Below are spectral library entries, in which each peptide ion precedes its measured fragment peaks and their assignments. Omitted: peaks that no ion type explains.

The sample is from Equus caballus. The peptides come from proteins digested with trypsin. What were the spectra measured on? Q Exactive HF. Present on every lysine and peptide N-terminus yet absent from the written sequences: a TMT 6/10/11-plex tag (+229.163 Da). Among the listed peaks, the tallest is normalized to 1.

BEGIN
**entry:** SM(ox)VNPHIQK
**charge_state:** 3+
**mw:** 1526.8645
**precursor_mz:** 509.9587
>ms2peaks
#1 504.334 → 1.00 "y2"
#2 613.350 → 0.91 "b4-CH4SO"
#3 617.418 → 0.85 "y3"
#4 230.170 → 0.69 "whole tag"
#5 376.275 → 0.49 "y1"
#6 677.348 → 0.48 "b4"
#7 207.124 → 0.44 "int PH-CO"
#8 110.072 → 0.43 "imm H"
#9 235.119 → 0.28 "int PH"
#10 499.307 → 0.23 "b3-CH4SO"
#11 426.268 → 0.20 "y5(2+)"
#12 464.237 → 0.19 "b2"
#13 487.307 → 0.19 "y2-NH3"
#14 400.239 → 0.17 "b2-CH4SO"
#15 488.631 → 0.17 "precursor-CH4SO(3+)"
#16 754.477 → 0.17 "y4"
#17 377.742 → 0.16 "y4(2+)"
#18 563.305 → 0.16 "b3"
#19 289.207 → 0.13 "a1"
#20 851.530 → 0.11 "y5"
#21 317.202 → 0.11 "b1"
#22 486.324 → 0.07 "y2-H2O"
#23 223.155 → 0.07 "int HI-CO"
#24 535.309 → 0.06 "a3"
#25 251.150 → 0.05 "int HI"
#26 710.403 → 0.05 "b5-CH4SO"
#27 847.463 → 0.04 "b6-CH4SO"
END
Conf.: high, 99%

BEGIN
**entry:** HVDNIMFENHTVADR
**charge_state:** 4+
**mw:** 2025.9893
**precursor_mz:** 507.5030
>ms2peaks
#1 120.081 → 1.00 "imm F"
#2 367.229 → 0.43 "b1"
#3 110.072 → 0.40 "imm H"
#4 175.119 → 0.32 "y1"
#5 230.170 → 0.27 "whole tag"
#6 695.366 → 0.25 "b4"
#7 561.299 → 0.22 "y5"
#8 291.165 → 0.19 "b3(2+)"
#9 581.324 → 0.14 "b3"
#10 460.251 → 0.13 "y4"
#11 348.187 → 0.11 "b4(2+)"
#12 339.673 → 0.09 "b4-NH3(2+)"
#13 698.357 → 0.07 "y6"
#14 339.234 → 0.07 "a1"
#15 361.182 → 0.07 "y3"
#16 466.297 → 0.06 "b2"
#17 812.401 → 0.06 "y7"
#18 158.092 → 0.05 "y1-NH3"
#19 184.118 → 0.05 "b1(2+)"
#20 544.758 → 0.05 "y9(2+)"
#21 1088.511 → 0.05 "y9"
#22 349.682 → 0.05 "y6(2+)"
END
Conf.: high, 99%

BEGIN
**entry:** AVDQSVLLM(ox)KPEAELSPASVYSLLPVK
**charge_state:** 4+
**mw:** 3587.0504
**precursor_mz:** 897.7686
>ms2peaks
#1 572.396 → 1.00 "y3"
#2 1093.610 → 0.26 "b16(2+)"
#3 376.275 → 0.23 "y1"
#4 780.465 → 0.22 "b10(2+)"
#5 238.118 → 0.17 "int SPA-H2O"
#6 685.480 → 0.16 "y4"
#7 1050.094 → 0.13 "b15(2+)"
#8 993.552 → 0.11 "b14(2+)"
#9 230.170 → 0.11 "whole tag"
#10 1084.605 → 0.10 "b16-H2O(2+)"
#11 829.460 → 0.08 "b6"
#12 136.076 → 0.08 "imm Y"
#13 515.302 → 0.08 "b3"
#14 475.344 → 0.07 "y2"
#15 256.129 → 0.07 "int SPA"
#16 942.546 → 0.06 "b7"
#17 286.702 → 0.06 "y3(2+)"
#18 1212.166 → 0.06 "b19-H2O(2+)"
#19 169.097 → 0.05 "int PA"
#20 885.596 → 0.04 "y6"
#21 730.392 → 0.04 "b5"
#22 1221.673 → 0.04 "b19(2+) M+1"
#23 893.512 → 0.04 "b12(2+)"
#24 929.031 → 0.04 "b13(2+)"
#25 141.102 → 0.04 "int PA-CO"
#26 1055.630 → 0.03 "b8"
#27 798.564 → 0.03 "y5"
#28 1177.655 → 0.03 "b18(2+)"
#29 1048.663 → 0.03 "y7"
#30 427.182 → 0.03 "int PEAE"
#31 627.297 → 0.02 "int PEAELS"
#32 643.360 → 0.02 "b4"
#33 712.383 → 0.02 "b5-H2O"
#34 251.102 → 0.02 "int YS"
#35 1221.170 → 0.02 "b19(2+)"
#36 400.275 → 0.02 "b2"
#37 187.108 → 0.02 "int SV"
#38 159.113 → 0.02 "int SV-CO"
#39 298.139 → 0.02 "int PEA"
#40 301.207 → 0.02 "b1"
#41 233.092 → 0.02 "int YS-H2O"
#42 355.197 → 0.02 "int PASV"
END
Conf.: high, 99%

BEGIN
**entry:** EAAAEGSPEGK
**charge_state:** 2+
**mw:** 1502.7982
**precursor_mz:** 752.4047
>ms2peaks
#1 230.170 → 1.00 "whole tag"
#2 659.393 → 0.88 "y4"
#3 359.212 → 0.70 "b1"
#4 701.367 → 0.55 "b5"
#5 433.297 → 0.54 "y2"
#6 501.287 → 0.53 "b3"
#7 430.250 → 0.51 "b2"
#8 803.445 → 0.49 "y6"
#9 845.420 → 0.47 "b7"
#10 572.324 → 0.43 "b4"
#11 331.218 → 0.26 "a1"
#12 932.490 → 0.26 "y7"
#13 1003.524 → 0.25 "y8"
#14 376.275 → 0.23 "y1"
#15 758.388 → 0.21 "b6"
#16 1145.602 → 0.20 "y10"
#17 1074.566 → 0.20 "y9"
#18 817.426 → 0.19 "a7"
#19 746.424 → 0.17 "y5"
#20 743.401 → 0.15 "precursor-H2O(2+)"
#21 402.255 → 0.14 "a2"
#22 473.292 → 0.12 "a3"
#23 1071.518 → 0.11 "b9"
#24 827.408 → 0.09 "b7-H2O"
#25 1043.522 → 0.08 "a9"
#26 544.329 → 0.07 "y3-H2O"
#27 673.375 → 0.07 "a5"
#28 227.102 → 0.06 "int PE"
#29 914.474 → 0.05 "y7-H2O"
#30 502.265 → 0.05 "y8(2+)"
#31 562.341 → 0.05 "y3"
END
Conf.: high, 99%

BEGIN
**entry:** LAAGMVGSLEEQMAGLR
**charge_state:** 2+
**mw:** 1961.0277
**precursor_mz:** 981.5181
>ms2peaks
#1 230.170 → 1.00 "whole tag"
#2 343.254 → 0.59 "b1"
#3 1619.786 → 0.50 "y16"
#4 414.291 → 0.49 "b2"
#5 315.259 → 0.38 "a1"
#6 673.390 → 0.34 "b5"
#7 1477.713 → 0.32 "y14"
#8 542.349 → 0.32 "b4"
#9 175.119 → 0.31 "y1"
#10 485.328 → 0.29 "b3"
#11 1190.582 → 0.29 "y11"
#12 1548.750 → 0.28 "y15"
#13 772.458 → 0.21 "b6"
#14 675.360 → 0.19 "y6"
#15 1289.650 → 0.18 "y12"
#16 804.403 → 0.17 "y7"
#17 916.511 → 0.14 "b8"
#18 645.395 → 0.12 "a5"
#19 386.296 → 0.11 "a2"
#20 829.479 → 0.11 "b7"
#21 1420.691 → 0.11 "y13"
#22 1158.641 → 0.10 "b10"
#23 1287.678 → 0.09 "b11"
#24 416.261 → 0.09 "y4"
#25 1029.596 → 0.07 "b9"
#26 158.092 → 0.07 "y1-NH3"
#27 972.514 → 0.06 "precursor-H2O(2+)"
#28 933.447 → 0.06 "y8"
#29 1415.741 → 0.06 "b12"
#30 1133.562 → 0.06 "y10"
#31 898.502 → 0.05 "b8-H2O"
#32 547.301 → 0.05 "y5"
#33 345.224 → 0.05 "y3"
#34 328.197 → 0.05 "y3-NH3"
#35 457.331 → 0.05 "a3"
#36 1046.527 → 0.05 "y9"
#37 744.463 → 0.04 "a6"
#38 258.108 → 0.04 "int EQ"
#39 399.234 → 0.04 "y4-NH3"
#40 240.097 → 0.04 "int EQ-H2O"
END
Conf.: high, 99%